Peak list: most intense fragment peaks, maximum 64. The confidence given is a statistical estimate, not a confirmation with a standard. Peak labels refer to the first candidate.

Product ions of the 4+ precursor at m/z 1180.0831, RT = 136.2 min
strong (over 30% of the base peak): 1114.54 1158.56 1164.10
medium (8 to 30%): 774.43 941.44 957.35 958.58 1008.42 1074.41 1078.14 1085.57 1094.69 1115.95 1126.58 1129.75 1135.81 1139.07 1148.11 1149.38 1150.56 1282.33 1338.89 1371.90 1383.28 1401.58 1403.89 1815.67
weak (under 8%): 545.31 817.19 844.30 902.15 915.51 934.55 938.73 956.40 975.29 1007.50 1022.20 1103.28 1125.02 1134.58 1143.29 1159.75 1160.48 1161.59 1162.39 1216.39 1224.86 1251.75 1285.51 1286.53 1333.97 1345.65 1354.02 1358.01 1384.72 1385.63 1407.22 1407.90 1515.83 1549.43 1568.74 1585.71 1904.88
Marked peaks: 545.31 (b3); 844.30 (b6); 938.73 (y22³⁺); 957.35 (b7); 1078.14 (b19²⁺); 1114.54 (y8); 1125.02 (y29³⁺); 1126.58 (b20-H2O²⁺); 1135.81 (b20²⁺); 1143.29 (y18²⁺); 1224.86 (y19²⁺); 1251.75 (y9); 1282.33 (y20²⁺); 1338.89 (y21²⁺); 1345.65 (b10); 1354.02 (b23²⁺); 1384.72 (b11-H2O); 1385.63 (b11-H2O isotope); 1403.89 (b24²⁺); 1407.22 (y22²⁺); 1515.83 (y11); 1549.43 (y26²⁺); 1904.88 (b17)
First choice: [TMT6plex]-AEDEGIIC[Carbamidomethyl]VEGM[Oxidation]AGGAVHIDYNC[Carbamidomethyl]VPSVIYTHPEVAWVGK[TMT6plex], 90%
PTMs: a TMT 6/10/11-plex tag on the N-terminus, carbamidomethylation on C8, oxidation on M12, carbamidomethylation on C23 and a TMT 6/10/11-plex tag on K39 | Elemental formula: C203[13C]8H324N50[15N]2O64S3 | Precursor error: -0.7 ppm | Bonds covered: 15 of 38 | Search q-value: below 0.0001 | Protein match: Dihydrolipoyl dehydrogenase, mitochondrial (Dld, O08749) | Precursor neutral mass: 4716.303 Da

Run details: The material is from Mus musculus. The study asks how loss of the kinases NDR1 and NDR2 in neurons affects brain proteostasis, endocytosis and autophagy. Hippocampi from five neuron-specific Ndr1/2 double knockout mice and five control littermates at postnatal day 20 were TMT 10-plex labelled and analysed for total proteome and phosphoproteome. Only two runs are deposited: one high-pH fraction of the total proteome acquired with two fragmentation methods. Recorded for this sample: strain: C57BL/6J background; material: hippocampus; time: postnatal day 20; extract: total proteome (phospho-enrichment flow-through), high-pH reversed-phase fraction; tmt mix: 5 control and 5 Ndr1/2 double knockout hippocampi; fraction: high-pH fraction 4. Proteins were cut into peptides with trypsin. MS/MS on Orbitrap Eclipse, fragmentation by CID. Fragment m/z values are accurate only to about 0.5.